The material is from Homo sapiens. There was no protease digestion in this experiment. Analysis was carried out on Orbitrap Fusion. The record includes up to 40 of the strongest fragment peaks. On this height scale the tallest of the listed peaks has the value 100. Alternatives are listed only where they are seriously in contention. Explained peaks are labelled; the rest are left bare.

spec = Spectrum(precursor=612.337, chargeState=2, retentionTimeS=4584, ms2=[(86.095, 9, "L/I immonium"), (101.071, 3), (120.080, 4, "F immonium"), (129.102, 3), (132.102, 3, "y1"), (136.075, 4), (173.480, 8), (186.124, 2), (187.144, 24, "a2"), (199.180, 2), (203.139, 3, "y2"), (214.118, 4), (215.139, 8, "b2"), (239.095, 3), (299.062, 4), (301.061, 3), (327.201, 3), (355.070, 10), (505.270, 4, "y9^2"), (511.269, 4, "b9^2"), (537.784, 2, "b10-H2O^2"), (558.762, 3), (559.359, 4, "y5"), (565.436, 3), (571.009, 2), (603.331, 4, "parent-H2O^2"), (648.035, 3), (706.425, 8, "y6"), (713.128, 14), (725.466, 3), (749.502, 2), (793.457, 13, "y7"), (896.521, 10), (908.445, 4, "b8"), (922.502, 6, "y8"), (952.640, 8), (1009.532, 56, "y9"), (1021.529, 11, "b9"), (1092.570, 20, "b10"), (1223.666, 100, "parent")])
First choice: TLSESFSRIAL
Est. probability: 0.99
Other candidates: none close
Calculated mass: 1222.6558 Da
From protein: Cyclin-dependent kinase 14 (CDK14, O94921)